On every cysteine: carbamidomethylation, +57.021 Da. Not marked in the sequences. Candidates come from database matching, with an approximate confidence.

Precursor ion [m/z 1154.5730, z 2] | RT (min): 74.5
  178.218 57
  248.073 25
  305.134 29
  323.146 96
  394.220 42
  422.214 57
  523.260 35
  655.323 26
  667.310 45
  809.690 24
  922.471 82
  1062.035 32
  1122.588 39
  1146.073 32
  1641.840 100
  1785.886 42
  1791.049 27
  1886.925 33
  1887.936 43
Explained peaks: 922.471: y(10), 1122.588: y(12), 1641.840: y(16), 1785.886: y(18), 1886.925: y(19), 1062.035: y(21)++, 323.146: b(3), 422.214: b(4), 523.260: b(5), 667.310: b(7), 394.220: y(4)-H2O, 305.134: b(3)-H2O, 1887.936: y(19) iso1
Best hit: GQHVTGSPFQFTVGPLGEGGAHK
Certainty: probable, 90%
Monoisotopic mass: 2307.1396 Da; Explained intensity: 78%; Bond coverage: 7 of 22; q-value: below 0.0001; From protein: Filamin-B (FLNB, O75369); Location: 2173-2195; Protein's organism: Homo sapiens

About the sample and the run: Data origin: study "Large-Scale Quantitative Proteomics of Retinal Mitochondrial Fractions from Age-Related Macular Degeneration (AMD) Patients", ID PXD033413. The sample originates from Homo sapiens. The protein sample was treated with trypsin for digestion. The peptides were measured on Orbitrap Fusion Lumos.